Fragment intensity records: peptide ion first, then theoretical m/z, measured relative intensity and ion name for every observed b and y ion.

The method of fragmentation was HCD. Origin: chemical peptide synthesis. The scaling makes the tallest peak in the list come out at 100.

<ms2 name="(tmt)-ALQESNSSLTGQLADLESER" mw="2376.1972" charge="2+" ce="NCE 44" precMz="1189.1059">
<peak_mz>175.119 301.207 304.162 391.194 414.291 520.236 542.350 633.320 671.393 748.347 758.425 819.384 872.468 932.468 959.500 1046.532 1060.527 1117.548 1159.616 1218.596 1260.663 1317.685 1331.680 1418.712 1505.744 1706.819</peak_mz>
<height>49 100 6 26 48 7 37 62 25 5 10 5 14 4 8 9 1 4 2 2 2 1 1 1 1 1</height>
<ion>"y_1" "b_1" "y_2" "y_3" "b_2" "y_4" "b_3" "y_5" "b_4" "y_6" "b_5" "y_7" "b_6" "y_8" "b_7" "b_8" "y_9" "y_10" "b_9" "y_11" "b_10" "b_11" "y_12" "y_13" "y_14" "y_16"</ion>
</ms2>

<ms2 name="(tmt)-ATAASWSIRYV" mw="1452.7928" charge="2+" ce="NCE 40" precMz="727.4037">
<peak_mz>281.150 301.207 402.255 437.251 473.292 544.329 550.335 587.333 631.361 637.367 668.864 817.441 823.446 904.473 910.478 981.515 1017.557 1052.552 1153.600</peak_mz>
<height>19 66 44 14 55 85 14 45 100 23 9 38 11 47 11 20 7 21 31</height>
<ion>"y_2" "b_1" "b_2" "y_3" "b_3" "b_4" "y_4" "b_9(2+)" "b_5" "y_5" "b_10(2+)" "b_6" "y_6" "b_7" "y_7" "y_8" "b_8" "y_9" "y_10"</ion>
</ms2>

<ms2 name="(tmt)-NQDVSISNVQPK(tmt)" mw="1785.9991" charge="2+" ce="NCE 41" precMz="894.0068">
<peak_mz>344.213 376.276 472.272 473.328 587.299 601.387 658.375 686.367 700.456 773.399 814.498 886.483 901.530 973.515 1087.558 1101.646 1186.627 1314.685</peak_mz>
<height>27 23 14 100 95 6 5 26 3 35 2 10 4 8 15 1 4 2</height>
<ion>"b_1" "y_1" "b_2" "y_2" "b_3" "y_3" "y_10(2+)" "b_4" "y_4" "b_5" "y_5" "b_6" "y_6" "b_7" "b_8" "y_8" "b_9" "b_10"</ion>
</ms2>

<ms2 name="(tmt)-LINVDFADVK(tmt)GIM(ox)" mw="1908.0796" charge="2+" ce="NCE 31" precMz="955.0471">
<peak_mz>166.053 279.137 343.254 456.338 570.381 669.450 693.417 784.477 787.471 792.485 815.982 872.524 907.512 931.545 978.549 1002.582 1117.609 1125.618 1216.677 1240.645 1339.713 1453.756 1566.840</peak_mz>
<height>3 1 68 54 32 31 15 65 61 34 41 100 6 12 8 9 41 16 9 11 3 5 2</height>
<ion>"y_1" "y_2" "b_1" "b_2" "b_3" "b_4" "y_4" "b_5" "b_10(2+)" "y_5" "b_11(2+)" "b_12(2+)" "y_6" "b_6" "y_7" "b_7" "b_8" "y_8" "b_9" "y_9" "y_10" "y_11" "y_12"</ion>
</ms2>

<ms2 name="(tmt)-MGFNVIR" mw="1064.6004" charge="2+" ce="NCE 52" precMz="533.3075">
<peak_mz>175.119 288.203 361.211 387.271 418.232 501.314 565.301 648.383 679.344 705.404 778.412</peak_mz>
<height>100 10 34 5 72 3 55 2 62 4 2</height>
<ion>"y_1" "y_2" "b_1" "y_3" "b_2" "y_4" "b_3" "y_5" "b_4" "y_6" "b_5"</ion>
</ms2>

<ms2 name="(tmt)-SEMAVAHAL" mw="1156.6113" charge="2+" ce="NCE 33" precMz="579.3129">
<peak_mz>132.102 203.139 317.202 340.198 411.235 446.245 478.247 510.303 513.766 577.285 648.322 747.391 818.428 955.487</peak_mz>
<height>1 4 1 24 7 4 82 1 41 6 28 39 100 1</height>
<ion>"y_1" "y_2" "b_1" "y_3" "y_4" "b_2" "b_7(2+)" "y_5" "b_8(2+)" "b_3" "b_4" "b_5" "b_6" "b_7"</ion>
</ms2>

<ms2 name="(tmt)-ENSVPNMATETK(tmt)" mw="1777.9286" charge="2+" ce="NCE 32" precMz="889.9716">
<peak_mz>359.213 376.276 473.256 477.323 560.288 606.366 659.356 707.414 778.451 870.452 909.491 1001.492 1023.534 1072.529 1120.587 1219.655 1302.620</peak_mz>
<height>20 25 15 25 55 10 85 15 10 10 5 5 5 5 100 5 5</height>
<ion>"b_1" "y_1" "b_2" "y_2" "b_3" "y_3" "b_4" "y_4" "y_5" "b_6" "y_6" "b_7" "y_7" "b_8" "y_8" "y_9" "b_10"</ion>
</ms2>

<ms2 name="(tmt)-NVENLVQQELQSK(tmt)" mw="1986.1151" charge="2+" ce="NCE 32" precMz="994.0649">
<peak_mz>344.213 376.276 443.282 463.308 572.324 591.366 686.367 704.450 799.451 833.493 898.520 961.552 1026.578 1089.610 1154.637 1188.679 1283.679 1301.763 1396.763 1415.806 1524.822 1544.848 1611.854 1643.917</peak_mz>
<height>60 45 51 74 67 53 64 56 94 39 100 49 47 82 23 51 33 19 20 30 17 25 7 12</height>
<ion>"b_1" "y_1" "b_2" "y_2" "b_3" "y_3" "b_4" "y_4" "b_5" "y_5" "b_6" "y_6" "b_7" "y_7" "b_8" "y_8" "b_9" "y_9" "b_10" "y_10" "b_11" "y_11" "b_12" "y_12"</ion>
</ms2>

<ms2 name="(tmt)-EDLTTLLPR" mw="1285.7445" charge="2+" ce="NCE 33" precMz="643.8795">
<peak_mz>175.119 272.172 359.213 474.240 813.519 902.503 1015.587</peak_mz>
<height>33 67 33 100 67 33 33</height>
<ion>"y_1" "y_2" "b_1" "b_2" "y_7" "b_6" "b_7"</ion>
</ms2>

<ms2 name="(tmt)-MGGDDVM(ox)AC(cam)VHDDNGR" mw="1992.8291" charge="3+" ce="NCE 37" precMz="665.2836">
<peak_mz>175.119 232.140 346.183 357.152 361.211 406.686 418.232 461.210 475.254 486.701 522.220 576.237 590.281 595.737 705.307 713.296 804.376 812.365 951.411 972.395 1022.448 1043.432 1182.479</peak_mz>
<height>12 4 37 28 5 4 3 24 3 7 6 31 17 2 100 52 49 22 6 18 6 17 2</height>
<ion>"y_1" "y_2" "y_3" "y_6(2+)" "b_1" "y_7(2+)" "b_2" "y_4" "b_3" "y_8(2+)" "y_9(2+)" "y_5" "b_4" "y_10(2+)" "b_5" "y_6" "b_6" "y_7" "b_7" "y_8" "b_8" "y_9" "b_9"</ion>
</ms2>

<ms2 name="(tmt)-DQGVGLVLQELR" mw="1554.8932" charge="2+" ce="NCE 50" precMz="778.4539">
<peak_mz>175.119 288.203 345.197 417.246 473.256 530.277 545.304 629.346 658.388 686.367 757.457 799.451 870.541 898.520 927.562 1083.652 1211.711</peak_mz>
<height>100 55 94 4 29 60 4 29 9 94 1 35 3 9 2 2 3</height>
<ion>"y_1" "y_2" "b_1" "y_3" "b_2" "b_3" "y_4" "b_4" "y_5" "b_5" "y_6" "b_6" "y_7" "b_7" "y_8" "y_10" "y_11"</ion>
</ms2>

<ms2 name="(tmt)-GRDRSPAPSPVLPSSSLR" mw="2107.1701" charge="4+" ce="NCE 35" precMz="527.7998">
<peak_mz>175.119 323.680 323.852 356.203 380.222 385.214 417.565 450.588 462.267 485.275 488.282 533.801 549.299 558.320 577.317 625.844 646.352 654.370 675.378 731.920 759.436 858.504 955.557</peak_mz>
<height>6 25 3 3 1 12 20 13 10 9 2 2 29 2 24 9 100 1 56 11 13 2 2</height>
<ion>"y_1" "y_6(2+)" "b_7(3+)" "b_8(3+)" "y_7(2+)" "b_9(3+)" "b_10(3+)" "b_11(3+)" "y_4" "b_7(2+)" "b_12(3+)" "b_8(2+)" "y_5" "b_3" "b_9(2+)" "b_10(2+)" "y_6" "y_13(2+)" "b_11(2+)" "b_12(2+)" "y_7" "y_8" "y_9"</ion>
</ms2>